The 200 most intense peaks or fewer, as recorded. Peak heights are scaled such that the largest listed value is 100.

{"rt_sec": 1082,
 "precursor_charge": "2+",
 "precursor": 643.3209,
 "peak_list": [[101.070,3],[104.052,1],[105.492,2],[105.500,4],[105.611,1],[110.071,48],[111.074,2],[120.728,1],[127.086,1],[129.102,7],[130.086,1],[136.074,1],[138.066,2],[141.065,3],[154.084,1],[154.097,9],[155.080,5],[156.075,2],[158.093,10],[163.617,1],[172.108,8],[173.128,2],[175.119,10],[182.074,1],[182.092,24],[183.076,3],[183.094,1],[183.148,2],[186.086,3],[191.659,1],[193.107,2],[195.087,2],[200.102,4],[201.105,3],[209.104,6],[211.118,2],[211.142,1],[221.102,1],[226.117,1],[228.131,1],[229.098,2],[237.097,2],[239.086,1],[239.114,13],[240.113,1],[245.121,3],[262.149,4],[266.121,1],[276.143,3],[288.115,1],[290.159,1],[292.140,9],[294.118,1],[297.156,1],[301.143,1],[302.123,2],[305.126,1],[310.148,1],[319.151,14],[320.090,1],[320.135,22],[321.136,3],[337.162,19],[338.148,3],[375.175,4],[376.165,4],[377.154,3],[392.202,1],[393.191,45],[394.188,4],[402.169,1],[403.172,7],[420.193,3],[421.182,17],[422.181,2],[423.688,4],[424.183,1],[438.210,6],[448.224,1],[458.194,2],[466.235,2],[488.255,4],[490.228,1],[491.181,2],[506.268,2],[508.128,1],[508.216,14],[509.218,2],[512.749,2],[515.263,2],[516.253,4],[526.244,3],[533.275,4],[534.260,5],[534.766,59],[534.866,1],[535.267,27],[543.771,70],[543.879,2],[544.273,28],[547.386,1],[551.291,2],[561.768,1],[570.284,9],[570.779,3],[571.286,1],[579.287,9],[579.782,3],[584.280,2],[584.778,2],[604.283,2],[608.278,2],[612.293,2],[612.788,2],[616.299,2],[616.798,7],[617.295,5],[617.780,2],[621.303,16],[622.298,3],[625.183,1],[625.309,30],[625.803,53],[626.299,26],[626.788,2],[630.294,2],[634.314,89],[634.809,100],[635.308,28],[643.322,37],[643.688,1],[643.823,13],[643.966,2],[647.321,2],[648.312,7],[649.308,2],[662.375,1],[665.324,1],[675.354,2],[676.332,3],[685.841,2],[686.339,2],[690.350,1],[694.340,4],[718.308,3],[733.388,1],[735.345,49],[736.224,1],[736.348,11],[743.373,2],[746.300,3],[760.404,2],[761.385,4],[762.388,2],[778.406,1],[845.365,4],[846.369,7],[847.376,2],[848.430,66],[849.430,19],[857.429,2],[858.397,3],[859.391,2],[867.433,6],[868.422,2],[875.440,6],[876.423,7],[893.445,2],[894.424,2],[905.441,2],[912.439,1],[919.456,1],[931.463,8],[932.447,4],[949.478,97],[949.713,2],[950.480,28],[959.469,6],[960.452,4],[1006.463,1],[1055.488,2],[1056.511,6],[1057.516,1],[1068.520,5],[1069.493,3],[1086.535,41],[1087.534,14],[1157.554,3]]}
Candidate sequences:
- QAHTLNIDMSR, 99%
PTMs: none | Monoisotopic mass: 1284.6245 Da | Error: +2.2 ppm | Intensity explained: 75% | Backbone bonds with an ion: 10 of 10 | Source protein: Type II secretion system protein E (Amuc_1586, B2ULL9) | Position in protein: 448-458 | Protein's organism: Akkermansia muciniphila
Peak annotations: 175.119 y1, 262.149 y2, 393.191 y3, 508.216 y4, 621.303 y5, 735.345 y6, 848.430 y7, 949.478 y8, 1086.535 y9, 543.771 y9^2, 579.287 y10^2, 200.102 b2, 337.162 b3, 438.210 b4, 551.291 b5, 893.445 b8, 512.749 b9^2, 158.093 y1-NH3, 245.121 y2-NH3, 375.175 y3-H2O, 376.165 y3-NH3, 604.283 y5-NH3, 931.463 y8-H2O, 932.447 y8-NH3, 466.235 y8-H2O^2, 1068.520 y9-H2O, 534.766 y9-H2O^2, 570.284 y10-H2O^2, 570.779 y10-NH3^2, 182.092 b2-H2O, 183.076 b2-NH3, 319.151 b3-H2O, 320.135 b3-NH3, 420.193 b4-H2O, 421.182 b4-NH3, 534.260 b5-NH3, 647.321 b6-H2O, 648.312 b6-NH3, 760.404 b7-H2O, 761.385 b7-NH3, 875.440 b8-H2O, 876.423 b8-NH3, 101.070 a1, 172.108 a2, 634.314 parent-H2O^2, 634.809 parent-NH3^2, 643.322 parent^2, 209.104 internal AH, 211.118 internal HT-CO, 221.102 internal HT-H2O, 239.114 internal HT, 292.140 internal AHT-H2O, 310.148 internal AHT, 104.052 imm. M, 110.071 imm. H, 111.074 imm. H 13C, 183.094 b2-H2O 13C, 321.136 b3-NH3 13C, 509.218 y4 13C, 535.267 y9-H2O^2 13C, 544.273 y9^2 13C, 635.308 parent-NH3^2 13C, 643.823 parent^2 13C, 736.348 y6 13C, 762.388 b7-NH3 13C, 849.430 y7 13C, 950.480 y8 13C, 1087.534 y9 13C

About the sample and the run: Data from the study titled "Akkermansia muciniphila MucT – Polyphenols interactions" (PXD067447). Sample: Akkermansia muciniphila ATCC BAA-835. Cell pellets lysed by sonication in Tris buffer, proteins reduced, alkylated and trypsin digested; peptides analysed by nanoLC-MS/MS on an nLC1000 with an Orbitrap Exploris 480. The sample: strain: MucT (ATCC BAA-835); material: cells; medium: basal medium; treatment: vehicle control; time: 12 h. Peptides were produced with trypsin as the protease. Acquisition details: instrument Orbitrap Exploris 480, fragmentation HCD.